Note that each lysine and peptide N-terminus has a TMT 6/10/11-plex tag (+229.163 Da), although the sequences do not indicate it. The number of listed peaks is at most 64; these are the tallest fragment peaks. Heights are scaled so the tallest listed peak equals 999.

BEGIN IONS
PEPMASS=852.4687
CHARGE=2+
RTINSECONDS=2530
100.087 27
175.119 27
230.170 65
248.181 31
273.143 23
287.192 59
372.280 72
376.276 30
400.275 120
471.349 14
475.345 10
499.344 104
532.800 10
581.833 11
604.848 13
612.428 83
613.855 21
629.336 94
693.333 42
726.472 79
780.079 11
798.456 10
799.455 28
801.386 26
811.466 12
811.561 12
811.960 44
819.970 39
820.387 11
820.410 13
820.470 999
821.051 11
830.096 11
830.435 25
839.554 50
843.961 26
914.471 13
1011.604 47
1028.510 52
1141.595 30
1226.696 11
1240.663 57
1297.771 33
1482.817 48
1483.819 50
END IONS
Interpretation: GIVINIGDNTVM[Oxidation]GR, probability 0.99
Mods: oxidation on M12
Explained intensity: 80%
Cleavages seen: 9 of 13
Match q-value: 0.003
From protein: Sodium/potassium-transporting ATPase subunit alpha (R4VGQ9)
Marked peaks: {"175.12": "y1", "693.33": "y6", "287.19": "b1", "400.28": "b2", "499.34": "b3", "612.43": "b4", "726.47": "b5", "839.55": "b6", "1011.60": "b8", "1226.70": "b10", "629.34": "y6-CH4SO", "801.39": "y8-CH4SO", "914.47": "y9-CH4SO", "1028.51": "y10-CH4SO", "1141.60": "y11-CH4SO", "1240.66": "y12-CH4SO", "372.28": "a2", "471.35": "a3", "811.56": "a6", "820.47": "parent-CH4SO^2+", "843.96": "parent-NH3^2+", "230.17": "intact tag"}

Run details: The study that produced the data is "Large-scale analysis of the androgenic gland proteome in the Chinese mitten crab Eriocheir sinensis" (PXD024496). Sample origin: Eriocheir sinensis. Sample details: material: androgenic gland. Peptides were generated by digestion with trypsin. Acquisition: HCD on Q Exactive HF.